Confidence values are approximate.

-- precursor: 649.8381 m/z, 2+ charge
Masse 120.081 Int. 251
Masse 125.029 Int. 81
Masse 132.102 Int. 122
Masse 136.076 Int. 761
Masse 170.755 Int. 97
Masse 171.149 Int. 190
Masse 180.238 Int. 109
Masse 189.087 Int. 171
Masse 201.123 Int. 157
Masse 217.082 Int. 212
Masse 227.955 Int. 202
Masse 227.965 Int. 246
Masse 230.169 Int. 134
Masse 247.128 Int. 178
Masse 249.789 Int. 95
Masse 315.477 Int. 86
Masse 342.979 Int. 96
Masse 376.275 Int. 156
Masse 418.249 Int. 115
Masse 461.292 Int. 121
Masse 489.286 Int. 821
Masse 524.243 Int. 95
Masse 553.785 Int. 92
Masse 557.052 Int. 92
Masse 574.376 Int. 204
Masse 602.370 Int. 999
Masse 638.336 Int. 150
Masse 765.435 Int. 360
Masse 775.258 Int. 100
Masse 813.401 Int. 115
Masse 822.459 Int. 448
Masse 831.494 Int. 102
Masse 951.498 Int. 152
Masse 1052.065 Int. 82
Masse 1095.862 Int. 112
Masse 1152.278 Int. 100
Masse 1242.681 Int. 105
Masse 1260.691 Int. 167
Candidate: (+229.16)-STALYGETDL (secure)
Molecular formula: C54[13C]4H92N11[15N]O21
Calculated monoisotopic mass: 1297.6605 Da
Error: +0.9 ppm
Matched intensity: 61%
Taxon: Drosophila melanogaster
Stretches of unproven order: S1-T2
Fragment annotation:
132.102	y(1)
247.128	y(2)
418.249	b(2)
489.286	b(3)
602.370	b(4)
765.435	b(5)
822.459	b(6)
951.498	b(7)
461.292	a(3)
574.376	a(4)
189.087	internal TD-CO
217.082	internal TD
136.076	imm Y
230.169	cleaved tag

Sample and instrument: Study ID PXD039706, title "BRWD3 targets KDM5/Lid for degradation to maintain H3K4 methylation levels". Organism of origin: Drosophila melanogaster. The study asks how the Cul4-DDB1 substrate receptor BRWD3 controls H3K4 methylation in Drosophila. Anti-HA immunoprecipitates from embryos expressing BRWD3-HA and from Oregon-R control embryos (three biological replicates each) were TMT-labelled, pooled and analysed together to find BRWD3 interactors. The sample: material: embryos; time: 18-24 h after egg laying; extract: anti-HA immunoprecipitation; mixed conditions: BRWD3-HA IP and Oregon-R control IP, 3 replicates each. Proteins were digested with trypsin. Fragment spectra were generated by HCD and measured on Orbitrap Fusion.